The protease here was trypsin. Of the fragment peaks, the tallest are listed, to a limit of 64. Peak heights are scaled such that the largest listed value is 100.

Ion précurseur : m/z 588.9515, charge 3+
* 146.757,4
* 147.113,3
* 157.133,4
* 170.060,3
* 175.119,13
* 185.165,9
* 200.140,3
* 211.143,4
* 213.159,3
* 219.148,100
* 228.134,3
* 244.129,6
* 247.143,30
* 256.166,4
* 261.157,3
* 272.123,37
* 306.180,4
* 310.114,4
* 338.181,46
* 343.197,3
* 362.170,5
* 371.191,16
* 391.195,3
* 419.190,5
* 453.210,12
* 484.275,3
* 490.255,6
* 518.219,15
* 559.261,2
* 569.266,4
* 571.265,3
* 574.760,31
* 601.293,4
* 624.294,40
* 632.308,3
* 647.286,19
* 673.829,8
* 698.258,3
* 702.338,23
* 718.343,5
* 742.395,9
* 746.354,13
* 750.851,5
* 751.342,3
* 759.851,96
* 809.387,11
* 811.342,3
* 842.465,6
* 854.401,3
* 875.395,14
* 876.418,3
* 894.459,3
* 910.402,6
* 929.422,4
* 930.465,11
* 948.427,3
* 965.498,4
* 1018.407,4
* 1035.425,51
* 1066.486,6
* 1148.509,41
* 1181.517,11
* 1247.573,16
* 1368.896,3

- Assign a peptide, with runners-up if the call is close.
  FVDGVVIC[Carbamidomethyl]EVH[Carbamidomethyl]DYR
Certainty: 0.90

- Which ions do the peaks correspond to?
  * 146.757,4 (n/a)
* 147.113,3 (n/a)
* 157.133,4 (n/a)
* 170.060,3 (n/a)
* 175.119,13 (y1)
* 185.165,9 (VI-CO internal)
* 200.140,3 (n/a)
* 211.143,4 (n/a)
* 213.159,3 (VI internal)
* 219.148,100 (a2)
* 228.134,3 (n/a)
* 244.129,6 (n/a)
* 247.143,30 (b2)
* 256.166,4 (GVV internal)
* 261.157,3 (n/a)
* 272.123,37 (VDG internal)
* 306.180,4 (n/a)
* 310.114,4 (H[Carbamidomethyl]D internal)
* 338.181,46 (y2)
* 343.197,3 (n/a)
* 362.170,5 (b3)
* 371.191,16 (VDGV internal)
* 391.195,3 (a4)
* 419.190,5 (b4)
* 453.210,12 (y3)
* 484.275,3 (n/a)
* 490.255,6 (n/a)
* 518.219,15 (y7++)
* 559.261,2 (n/a)
* 569.266,4 (n/a)
* 571.265,3 (n/a)
* 574.760,31 (y8++)
* 601.293,4 (n/a)
* 624.294,40 (y9++)
* 632.308,3 (n/a)
* 647.286,19 (y4)
* 673.829,8 (y10++)
* 698.258,3 (n/a)
* 702.338,23 (y11++)
* 718.343,5 (n/a)
* 742.395,9 (n/a)
* 746.354,13 (y5)
* 750.851,5 (y12-H2O++)
* 751.342,3 (y12-NH3++)
* 759.851,96 (y12++)
* 809.387,11 (y13++)
* 811.342,3 (n/a)
* 842.465,6 (n/a)
* 854.401,3 (n/a)
* 875.395,14 (y6)
* 876.418,3 (n/a)
* 894.459,3 (n/a)
* 910.402,6 (n/a)
* 929.422,4 (n/a)
* 930.465,11 (n/a)
* 948.427,3 (n/a)
* 965.498,4 (n/a)
* 1018.407,4 (y7-NH3)
* 1035.425,51 (y7)
* 1066.486,6 (n/a)
* 1148.509,41 (y8)
* 1181.517,11 (n/a)
* 1247.573,16 (y9)
* 1368.896,3 (n/a)

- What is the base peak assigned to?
  m/z 219.148 is a2: the first 2 residues (FV), charge 1+, minus CO.

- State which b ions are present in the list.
  b2, b3 and b4.